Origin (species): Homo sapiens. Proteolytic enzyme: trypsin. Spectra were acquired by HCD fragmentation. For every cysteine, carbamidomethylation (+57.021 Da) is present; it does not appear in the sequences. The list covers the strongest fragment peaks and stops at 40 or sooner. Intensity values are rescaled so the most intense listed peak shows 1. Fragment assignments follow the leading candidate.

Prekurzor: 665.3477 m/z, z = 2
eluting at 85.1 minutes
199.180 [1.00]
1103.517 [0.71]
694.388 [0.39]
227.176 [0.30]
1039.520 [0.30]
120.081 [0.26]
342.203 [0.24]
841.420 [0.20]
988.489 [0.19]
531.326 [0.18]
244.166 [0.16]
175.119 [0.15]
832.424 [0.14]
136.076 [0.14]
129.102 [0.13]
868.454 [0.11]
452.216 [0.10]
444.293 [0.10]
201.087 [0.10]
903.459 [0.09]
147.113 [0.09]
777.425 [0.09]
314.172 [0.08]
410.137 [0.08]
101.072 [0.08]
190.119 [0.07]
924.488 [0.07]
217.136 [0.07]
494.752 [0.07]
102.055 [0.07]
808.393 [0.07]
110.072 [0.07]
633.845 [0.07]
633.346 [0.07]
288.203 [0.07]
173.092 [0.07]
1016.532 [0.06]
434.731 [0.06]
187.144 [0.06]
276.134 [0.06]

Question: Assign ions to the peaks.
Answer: a2 (199.180), y9 (1103.517), y6 (694.388), b2 (227.176), y9-CH4SO (1039.520), imm F (120.081), b3 (342.203), y7 (841.420), y8 (988.489), y5 (531.326), y1 (175.119), imm Y (136.076), y4 (444.293), y7-CH4SO (777.425), int(DFM[+15.9949]) (410.137), y8-CH4SO (924.488), y8++ (494.752), precursor-CH4SO++ M+1 (633.845), precursor-CH4SO++ (633.346), y2 (288.203)

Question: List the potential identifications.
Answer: LIDFM[+15.9949]YSGVLR
Confidence: very strong, 99%

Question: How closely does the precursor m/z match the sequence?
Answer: Computed m/z 665.3472, giving +0.7 ppm error.